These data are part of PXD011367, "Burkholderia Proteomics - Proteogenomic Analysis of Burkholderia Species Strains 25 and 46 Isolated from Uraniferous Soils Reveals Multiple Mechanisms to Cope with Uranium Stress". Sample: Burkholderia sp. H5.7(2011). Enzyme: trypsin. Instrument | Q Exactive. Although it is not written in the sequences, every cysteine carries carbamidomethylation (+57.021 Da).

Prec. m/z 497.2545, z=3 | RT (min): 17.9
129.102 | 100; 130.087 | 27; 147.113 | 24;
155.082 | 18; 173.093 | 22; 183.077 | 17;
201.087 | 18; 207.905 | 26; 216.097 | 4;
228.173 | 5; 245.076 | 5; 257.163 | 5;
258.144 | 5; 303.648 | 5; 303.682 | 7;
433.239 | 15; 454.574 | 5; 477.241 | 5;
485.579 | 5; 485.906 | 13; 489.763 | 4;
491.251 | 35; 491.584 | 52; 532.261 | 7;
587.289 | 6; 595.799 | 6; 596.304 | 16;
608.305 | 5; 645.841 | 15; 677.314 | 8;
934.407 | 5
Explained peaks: 147.113 y1 | 433.239 y4 | 677.314 y6 | 934.407 y8 | 595.799 y10++ | 201.087 b2 | 608.305 b11++ | 129.102 y1-H2O | 130.087 y1-NH3 | 257.163 y2-H2O | 258.144 y2-NH3 | 587.289 y10-NH3++ | 183.077 b2-H2O | 173.093 a2 | 491.251 precursor-H2O+++ | 491.584 precursor-NH3+++ | 216.097 SQ internal | 228.173 VK internal | 245.076 DE internal
Possible identities:
#1 EAVKKEQDEASQK, 99%
Elemental formula: C61H104N18O25
Theoretical neutral mass: 1488.7420 Da
Precursor mass error: -0.2 ppm
Bonds covered: 7 of 12
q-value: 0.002
Residues whose order the peaks leave open: E1-A2, E6-Q7, D8-E9, A10-S11